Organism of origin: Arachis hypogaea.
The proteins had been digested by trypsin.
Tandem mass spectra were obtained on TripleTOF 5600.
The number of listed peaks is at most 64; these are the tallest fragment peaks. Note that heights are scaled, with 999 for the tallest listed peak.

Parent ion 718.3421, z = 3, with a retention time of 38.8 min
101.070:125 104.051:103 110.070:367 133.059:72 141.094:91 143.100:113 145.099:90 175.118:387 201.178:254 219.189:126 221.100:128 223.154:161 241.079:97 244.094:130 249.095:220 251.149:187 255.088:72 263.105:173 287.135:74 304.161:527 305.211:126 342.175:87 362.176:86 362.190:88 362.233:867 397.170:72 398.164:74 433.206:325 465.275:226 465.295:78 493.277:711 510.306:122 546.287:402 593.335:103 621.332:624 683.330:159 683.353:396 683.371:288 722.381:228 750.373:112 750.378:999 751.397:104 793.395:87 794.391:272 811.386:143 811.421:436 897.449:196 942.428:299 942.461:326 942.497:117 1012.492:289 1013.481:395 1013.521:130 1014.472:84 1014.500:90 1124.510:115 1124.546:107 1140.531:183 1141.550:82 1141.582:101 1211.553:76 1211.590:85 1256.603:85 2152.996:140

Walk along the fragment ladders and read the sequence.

Precursor at m/z 718.3421 and 3+, hence neutral mass 2152.004 Da.

y ions, from the C-terminus, starting at water plus a proton (19.018):
y1 175.118: +156.100 = R
y2 304.161: +129.043 = E
y3 433.206: +129.045 = E
y4 546.287: +113.081 = L/I
y5 683.353: +137.066 = H
y6 811.421: +128.068 = Q
y7 942.461: +131.040 = M
y8 1013.481: +71.020 = A
y9 1141.550: +128.069 = Q
Gap between the last y ion and the whole peptide (MH+): 1011.46 = residues left unassigned

From a start of one proton (1.007), the b ions read from the N-terminal end:
b1 362.233: +361.226 = G with the terminal +304.21
b2 493.277: +131.044 = M
b3 621.332: +128.055 = Q
b4 750.378: +129.046 = E
b5 897.449: +147.071 = F
b7 1140.531: +243.082 = a gap that may be D + Q, or E + N, or G + W (this step gives no order)
b8 1211.553: +71.022 = A

Joining the ladders at b 897.449 and y 1141.550: 115.02 = D

The sequence assigned to this spectrum is [+304.2054]-GMQEFDQAMQHLEER, and its computed mass is 2151.998 Da. The masses do not tell L from I, so that choice is not read from the ladders.

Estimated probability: 99%
Annotated peaks: 175.118: y_1+ | 304.161: y_2+ | 433.206: y_3+ | 546.287: y_4+ | 683.353: y_5+ | 342.175: y_5++ | 811.421: y_6+ | 942.461: y_7+ | 1013.481: y_8+ | 1141.550: y_9+ | 362.233: b_1+ | 493.277: b_2+ | 621.332: b_3+ | 750.378: b_4+ | 897.449: b_5+ | 1140.531: b_7+ | 1211.553: b_8+ | 287.135: y_2-NH3+ | 793.395: y_6-H2O+ | 794.391: y_6-NH3+ | 1124.510: y_9-NH3+ | 465.275: a_2+ | 593.335: a_3+ | 722.381: a_4+ | 2152.996: precursor+ | 223.154: int. HL-CO | 244.094: int. DQ | 251.149: int. HL | 263.105: int. FD | 101.070: imm Q | 104.051: imm M | 110.070: imm H | 305.211: whole tag